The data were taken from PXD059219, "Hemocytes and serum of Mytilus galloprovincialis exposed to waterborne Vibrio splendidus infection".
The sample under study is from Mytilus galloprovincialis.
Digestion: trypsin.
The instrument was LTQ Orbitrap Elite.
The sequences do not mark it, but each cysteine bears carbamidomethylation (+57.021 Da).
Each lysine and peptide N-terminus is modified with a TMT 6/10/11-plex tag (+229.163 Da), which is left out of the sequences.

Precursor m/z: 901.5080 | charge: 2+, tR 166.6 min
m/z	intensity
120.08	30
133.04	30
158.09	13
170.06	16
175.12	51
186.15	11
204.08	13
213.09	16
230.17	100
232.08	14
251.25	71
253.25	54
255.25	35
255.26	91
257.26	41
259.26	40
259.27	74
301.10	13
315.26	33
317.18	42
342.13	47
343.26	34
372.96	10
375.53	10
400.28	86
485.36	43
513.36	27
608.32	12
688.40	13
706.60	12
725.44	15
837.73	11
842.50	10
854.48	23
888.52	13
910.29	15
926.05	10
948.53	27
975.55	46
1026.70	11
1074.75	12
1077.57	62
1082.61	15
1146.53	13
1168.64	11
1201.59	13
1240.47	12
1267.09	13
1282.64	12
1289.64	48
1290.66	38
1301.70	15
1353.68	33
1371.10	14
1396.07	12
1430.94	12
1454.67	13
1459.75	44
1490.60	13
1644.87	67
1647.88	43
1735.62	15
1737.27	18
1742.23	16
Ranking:
* LGLPDEVAGITAGFGR [90%]
Theoretical neutral mass: 1800.9937 Da; Precursor mass error: +4.3 ppm; Intensity explained: 38%; Protein match: Uncharacterized protein (MGAL_10B007002, A0A8B6GFL2); Residues: 112-127; Observed mass: 1801.001 Da
Peak identities: 120.08 = Imm-F, 158.09 = y1-NH3, 175.12 = y1, 230.17 = intact tag, 315.26 = a1, 342.13 = PDE internal, 343.26 = b1, 400.28 = b2, 485.36 = a3, 513.36 = b3, 608.32 = y6, 725.44 = b5, 854.48 = b6, 948.53 = y10, 1077.57 = y11, 1289.64 = y13, 1459.75 = y15